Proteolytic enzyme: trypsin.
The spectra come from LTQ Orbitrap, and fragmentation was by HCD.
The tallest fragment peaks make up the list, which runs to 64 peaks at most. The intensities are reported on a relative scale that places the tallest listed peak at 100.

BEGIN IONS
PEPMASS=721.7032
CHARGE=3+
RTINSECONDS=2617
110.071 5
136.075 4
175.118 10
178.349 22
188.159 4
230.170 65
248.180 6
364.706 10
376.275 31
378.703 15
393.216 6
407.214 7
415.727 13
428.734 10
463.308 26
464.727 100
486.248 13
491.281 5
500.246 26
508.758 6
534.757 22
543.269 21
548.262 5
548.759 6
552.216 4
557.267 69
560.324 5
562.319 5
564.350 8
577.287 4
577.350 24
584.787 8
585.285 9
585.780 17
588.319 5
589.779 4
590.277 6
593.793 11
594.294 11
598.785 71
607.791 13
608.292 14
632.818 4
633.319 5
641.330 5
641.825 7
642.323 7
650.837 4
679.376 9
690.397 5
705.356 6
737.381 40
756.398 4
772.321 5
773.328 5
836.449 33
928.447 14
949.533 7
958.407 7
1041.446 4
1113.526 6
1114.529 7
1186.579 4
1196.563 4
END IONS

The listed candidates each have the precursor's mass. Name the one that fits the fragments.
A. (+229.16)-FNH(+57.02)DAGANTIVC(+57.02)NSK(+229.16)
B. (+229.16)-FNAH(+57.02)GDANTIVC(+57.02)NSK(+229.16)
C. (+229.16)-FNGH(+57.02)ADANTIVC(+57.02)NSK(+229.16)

(+229.16)-FNAH(+57.02)GDANTIVC(+57.02)NSK(+229.16), listed as B. b and y ions matched: 13 for A, 17 for B and 14 for C.

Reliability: 90%
Identified fragments: 110.071 immonium H, 230.170 whole tag, 376.275 y1, 378.703 b4^2, 407.214 b5^2, 463.308 y2, 464.727 b6^2, 491.281 b2, 500.246 b7^2, 548.262 b8-H2O^2, 548.759 b8-NH3^2, 557.267 b8^2, 560.324 y3-NH3, 562.319 b3, 577.350 y3, 598.785 b9-H2O^2, 607.791 b9^2, 608.292 b9^2 iso1, 705.356 b11-NH3^2, 737.381 y4, 756.398 b4, 836.449 y5, 928.447 b6, 949.533 y6, 1113.526 b8, 1114.529 b8 iso1, 1196.563 b9-H2O